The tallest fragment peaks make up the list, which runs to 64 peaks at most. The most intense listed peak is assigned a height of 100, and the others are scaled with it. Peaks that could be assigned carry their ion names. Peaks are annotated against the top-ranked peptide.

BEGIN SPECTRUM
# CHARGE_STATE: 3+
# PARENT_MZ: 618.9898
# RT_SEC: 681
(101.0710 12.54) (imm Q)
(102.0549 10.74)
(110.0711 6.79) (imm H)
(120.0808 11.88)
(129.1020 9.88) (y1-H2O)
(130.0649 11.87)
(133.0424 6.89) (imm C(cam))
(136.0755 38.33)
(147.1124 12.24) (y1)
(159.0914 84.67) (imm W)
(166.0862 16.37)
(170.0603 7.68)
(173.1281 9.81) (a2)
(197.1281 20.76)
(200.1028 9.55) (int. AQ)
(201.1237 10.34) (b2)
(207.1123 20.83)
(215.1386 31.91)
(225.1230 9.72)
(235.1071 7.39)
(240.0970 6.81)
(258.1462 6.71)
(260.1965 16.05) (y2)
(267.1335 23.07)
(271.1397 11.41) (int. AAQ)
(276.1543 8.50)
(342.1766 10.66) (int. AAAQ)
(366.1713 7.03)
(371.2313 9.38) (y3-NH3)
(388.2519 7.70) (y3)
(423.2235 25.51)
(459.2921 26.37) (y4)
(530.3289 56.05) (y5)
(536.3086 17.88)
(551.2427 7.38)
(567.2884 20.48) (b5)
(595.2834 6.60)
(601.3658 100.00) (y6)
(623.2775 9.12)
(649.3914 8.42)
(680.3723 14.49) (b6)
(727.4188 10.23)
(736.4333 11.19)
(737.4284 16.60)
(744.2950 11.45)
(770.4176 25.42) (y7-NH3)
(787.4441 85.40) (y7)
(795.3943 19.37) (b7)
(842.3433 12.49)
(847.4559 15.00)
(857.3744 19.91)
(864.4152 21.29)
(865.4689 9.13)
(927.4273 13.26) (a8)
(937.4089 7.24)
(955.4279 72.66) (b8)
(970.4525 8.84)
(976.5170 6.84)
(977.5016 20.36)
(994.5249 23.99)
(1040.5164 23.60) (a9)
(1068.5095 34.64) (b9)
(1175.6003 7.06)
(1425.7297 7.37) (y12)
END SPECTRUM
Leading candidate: LSTQHIDC(cam)IWAAAQLK
P(correct): 99%
PTMs: carbamidomethylation on C8; Molecular formula: C82H131N23O24S; Precursor error: +1.0 ppm; Intensity explained: 58%; Neutral mass: 1853.948 Da

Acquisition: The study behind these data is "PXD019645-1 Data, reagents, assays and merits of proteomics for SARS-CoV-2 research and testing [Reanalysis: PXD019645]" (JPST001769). The protein sample was treated with trypsin for digestion. MS used: Orbitrap Fusion Lumos.